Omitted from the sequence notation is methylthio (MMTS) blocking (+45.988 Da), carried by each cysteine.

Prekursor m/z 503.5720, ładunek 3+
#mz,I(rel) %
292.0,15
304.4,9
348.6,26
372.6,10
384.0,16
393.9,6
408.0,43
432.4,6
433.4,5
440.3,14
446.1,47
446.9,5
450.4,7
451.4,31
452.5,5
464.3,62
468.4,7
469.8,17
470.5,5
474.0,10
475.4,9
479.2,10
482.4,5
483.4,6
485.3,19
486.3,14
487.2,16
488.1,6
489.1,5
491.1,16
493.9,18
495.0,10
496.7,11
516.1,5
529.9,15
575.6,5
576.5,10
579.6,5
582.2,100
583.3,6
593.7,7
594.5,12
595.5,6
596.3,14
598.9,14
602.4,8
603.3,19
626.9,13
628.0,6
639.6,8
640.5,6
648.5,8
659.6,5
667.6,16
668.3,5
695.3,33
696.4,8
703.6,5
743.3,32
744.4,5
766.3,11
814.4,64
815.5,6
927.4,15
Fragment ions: y3 (451.4), y4 (582.2), y5 (695.3), y6 (766.3), y6++ (384.0), b4 (596.3), b5 (743.3), b6 (814.4), b6++ (408.0), b7 (927.4), b7++ (464.3), b9-H2O++ (594.5), b8++ or y8-H2O++ (529.9), b9++ or y9-H2O++ (603.3), y3 M+1 (452.5), y4 M+1 (583.3), y5 M+1 (696.4), b5 M+1 (744.4), b6 M+1 (815.5)
Rank 1: REFYFAIMM[Oxidation]ER
Confidence: 0.98
Could also be: nothing close
PTMs: oxidation on M9
Elemental formula: C68H101N17O18S2
Calculated monoisotopic mass: 1507.6952 Da
Precursor mass error: -0.7 ppm
Bonds covered: 5 of 10
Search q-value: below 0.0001
Taxon: Bemisia tabaci
Order taken from the database: R1-Y4, M9-R11

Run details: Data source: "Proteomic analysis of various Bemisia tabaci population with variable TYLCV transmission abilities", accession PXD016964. The sample was prepared from Bemisia tabaci. Experimental condition: material: whole adult insects; medium: cotton seedlings. The proteins underwent trypsin digestion. The instrument was LTQ Orbitrap Velos. The fragment scans are low resolution (about ±0.5 m/z).